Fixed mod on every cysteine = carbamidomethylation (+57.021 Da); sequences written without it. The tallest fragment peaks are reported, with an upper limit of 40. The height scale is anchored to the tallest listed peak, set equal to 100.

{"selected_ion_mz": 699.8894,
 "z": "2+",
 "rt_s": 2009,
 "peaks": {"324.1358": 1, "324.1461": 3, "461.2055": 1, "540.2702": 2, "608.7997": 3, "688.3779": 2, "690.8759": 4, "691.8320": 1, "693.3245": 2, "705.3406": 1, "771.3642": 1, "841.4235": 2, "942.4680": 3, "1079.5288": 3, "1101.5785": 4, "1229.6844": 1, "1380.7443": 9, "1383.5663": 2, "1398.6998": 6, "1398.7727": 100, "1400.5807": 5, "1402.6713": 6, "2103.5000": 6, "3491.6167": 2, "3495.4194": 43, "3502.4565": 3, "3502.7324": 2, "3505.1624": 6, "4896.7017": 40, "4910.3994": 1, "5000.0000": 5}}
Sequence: RLEEENIVLQR (tentative, 60%)
Neutral mass: 1397.764 Da
Peaks accounted for: 690.8759 -> prec-18(2+), 771.3642 -> b6, 1398.7727 -> prec

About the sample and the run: Source species: Adineta vaga. Sample details: material: whole animal soluble protein extract. Digestion protease: trypsin. Which instrument? timsTOF Pro.